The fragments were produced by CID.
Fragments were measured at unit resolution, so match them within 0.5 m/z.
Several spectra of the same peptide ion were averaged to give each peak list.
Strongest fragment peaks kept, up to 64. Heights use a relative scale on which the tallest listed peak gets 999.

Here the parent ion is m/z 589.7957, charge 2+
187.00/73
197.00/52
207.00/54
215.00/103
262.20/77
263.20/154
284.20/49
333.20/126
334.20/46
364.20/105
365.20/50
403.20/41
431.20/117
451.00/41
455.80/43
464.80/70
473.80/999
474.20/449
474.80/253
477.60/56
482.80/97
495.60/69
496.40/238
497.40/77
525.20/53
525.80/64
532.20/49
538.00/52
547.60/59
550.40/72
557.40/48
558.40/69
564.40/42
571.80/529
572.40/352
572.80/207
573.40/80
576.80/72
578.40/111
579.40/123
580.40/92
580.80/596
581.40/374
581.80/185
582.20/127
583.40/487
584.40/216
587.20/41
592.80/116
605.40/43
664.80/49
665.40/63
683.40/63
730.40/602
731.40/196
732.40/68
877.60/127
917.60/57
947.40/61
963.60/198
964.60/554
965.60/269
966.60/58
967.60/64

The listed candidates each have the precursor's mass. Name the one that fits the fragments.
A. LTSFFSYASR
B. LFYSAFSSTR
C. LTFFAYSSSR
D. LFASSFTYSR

It's A: LTSFFSYASR.

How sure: 0.99
Annotated peaks:
262.20 y2
333.20 y3
496.40 y4
583.40 y5
730.40 y6
877.60 y7
964.60 y8
482.80 y8++
683.40 b6
917.60 b8
284.20 b3-H2O
431.20 b4-H2O
578.40 b5-H2O
665.40 b6-H2O
580.80 p-H2O++
497.40 y4 iso1
584.40 y5 iso1
731.40 y6 iso1
965.60 y8 iso1